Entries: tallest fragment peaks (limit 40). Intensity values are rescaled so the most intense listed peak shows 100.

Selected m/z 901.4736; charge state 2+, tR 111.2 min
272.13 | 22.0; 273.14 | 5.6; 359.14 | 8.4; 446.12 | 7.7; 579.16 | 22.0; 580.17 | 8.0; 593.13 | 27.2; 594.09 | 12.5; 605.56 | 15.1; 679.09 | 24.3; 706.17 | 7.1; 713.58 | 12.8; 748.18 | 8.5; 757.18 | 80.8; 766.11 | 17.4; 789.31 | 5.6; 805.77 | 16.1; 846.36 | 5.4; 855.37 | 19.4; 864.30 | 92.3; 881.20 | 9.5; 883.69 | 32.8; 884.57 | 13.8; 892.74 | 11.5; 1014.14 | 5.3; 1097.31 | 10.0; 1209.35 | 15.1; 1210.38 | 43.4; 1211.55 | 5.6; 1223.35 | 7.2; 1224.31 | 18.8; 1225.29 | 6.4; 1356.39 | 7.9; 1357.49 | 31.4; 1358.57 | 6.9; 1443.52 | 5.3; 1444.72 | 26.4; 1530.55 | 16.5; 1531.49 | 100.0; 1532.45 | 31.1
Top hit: (+229.16)-VSYPLC(+57.02)FIFSSPVG - highly likely
Molecular formula: C83[13C]4H129N16[15N]O22S
Calculated mass: 1800.9323 Da
Precursor error: +0.2 ppm
Matched intensity: 21%
Bond coverage: 7 of 13
Measured neutral mass: 1800.933 Da
Cleavage: one end was not made by the enzyme
Order not shown by the fragments: V1-Y3, P4-L5, C6-F7, P12-G14
What each peak is:
m/z 272.13: y3
m/z 359.14: y4
m/z 446.12: y5
m/z 593.13: y6
m/z 706.17: y7
m/z 1223.35: y11
m/z 579.16: b3
m/z 789.31: b5
m/z 1209.35: b8
m/z 1356.39: b9
m/z 1443.52: b10
m/z 1530.55: b11
m/z 580.17: b3 isotope
m/z 594.09: y6 isotope

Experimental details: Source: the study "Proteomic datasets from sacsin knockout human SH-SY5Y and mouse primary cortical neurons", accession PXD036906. The sample was obtained from Mus musculus. The proteins had been digested by trypsin. Fragmentation method: CID. Fragment masses are of low resolution, good to about 0.5 m/z.